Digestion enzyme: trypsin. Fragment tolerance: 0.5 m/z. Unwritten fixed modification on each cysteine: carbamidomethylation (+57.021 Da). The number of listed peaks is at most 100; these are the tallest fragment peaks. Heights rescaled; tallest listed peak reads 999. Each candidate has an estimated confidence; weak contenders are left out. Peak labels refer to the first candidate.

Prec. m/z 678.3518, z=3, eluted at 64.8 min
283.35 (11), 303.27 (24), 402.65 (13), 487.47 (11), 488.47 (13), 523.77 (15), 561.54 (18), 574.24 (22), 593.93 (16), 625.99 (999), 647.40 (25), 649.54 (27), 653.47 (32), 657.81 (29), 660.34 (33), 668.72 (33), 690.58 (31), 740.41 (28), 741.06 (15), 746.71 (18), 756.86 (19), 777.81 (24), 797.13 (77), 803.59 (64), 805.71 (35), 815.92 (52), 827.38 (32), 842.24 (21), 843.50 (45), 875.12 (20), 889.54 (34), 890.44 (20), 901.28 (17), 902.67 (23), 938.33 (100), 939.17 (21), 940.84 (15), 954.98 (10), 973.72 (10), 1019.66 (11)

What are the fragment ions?
303.27 → y2 +KR
690.58 → y5 +EEE
803.59 → y6 +L
902.67 → y7 +V
574.24 → y9^2+ +ML
740.41 → y12^2+ +SMD
797.13 → y13^2+ +L
889.54 → y15^2+ +GK
938.33 → y16^2+ +P
625.99 → y16^3+

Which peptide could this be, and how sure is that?
1. SAPGKLSMDMLVLEEEKR | confident, 99%